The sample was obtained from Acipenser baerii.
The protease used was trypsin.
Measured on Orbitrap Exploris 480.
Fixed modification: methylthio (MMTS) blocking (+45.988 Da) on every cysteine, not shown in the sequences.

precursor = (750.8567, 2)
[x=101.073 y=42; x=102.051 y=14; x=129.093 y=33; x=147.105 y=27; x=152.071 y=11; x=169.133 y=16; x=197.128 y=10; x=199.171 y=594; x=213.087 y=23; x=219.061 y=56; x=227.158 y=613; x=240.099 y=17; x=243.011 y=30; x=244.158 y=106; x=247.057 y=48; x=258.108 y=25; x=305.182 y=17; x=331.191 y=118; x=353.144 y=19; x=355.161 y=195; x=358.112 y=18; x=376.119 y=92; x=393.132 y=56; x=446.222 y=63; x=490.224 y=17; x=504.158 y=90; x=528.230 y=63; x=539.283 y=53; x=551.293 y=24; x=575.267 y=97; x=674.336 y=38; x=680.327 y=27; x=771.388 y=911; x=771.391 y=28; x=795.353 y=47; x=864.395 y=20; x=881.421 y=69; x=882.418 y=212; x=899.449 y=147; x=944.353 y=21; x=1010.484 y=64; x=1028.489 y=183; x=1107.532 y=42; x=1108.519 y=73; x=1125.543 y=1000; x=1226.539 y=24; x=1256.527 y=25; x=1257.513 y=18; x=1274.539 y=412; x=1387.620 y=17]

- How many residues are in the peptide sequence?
  13 residues in total.

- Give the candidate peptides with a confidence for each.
  - LLCPEQPVEDSPK: firm, 99%

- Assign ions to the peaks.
  169.133 is int PV-CO; 197.128 is int PV; 219.061 is int CP-CO; 240.099 is int EQ-H2O; 247.057 is int CP; 258.108 is int EQ; 355.161 is int PEQ; 446.222 is y4+; 504.158 is int CPEQ; 528.230 is int PVEDS; 575.267 is y5+; 674.336 is y6+; 680.327 is int PEQPVE; 771.388 is y7+; 882.418 is y8-NH3+; 899.449 is y8+; 1010.484 is y9-H2O+; 1028.489 is y9+; 1107.532 is y10-H2O+; 1108.519 is y10-NH3+; 1125.543 is y10+; 1256.527 is y11-H2O+; 1257.513 is y11-NH3+; 1274.539 is y11+; 1387.620 is y12+

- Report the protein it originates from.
  Transketolase (EOD39_15017, A0A444UE56, Acipenser ruthenus), residues 286 to 298 (other genes whose proteins hold it: 1).

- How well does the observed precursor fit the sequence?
  The expected m/z is 750.8573, making the error -0.8 ppm.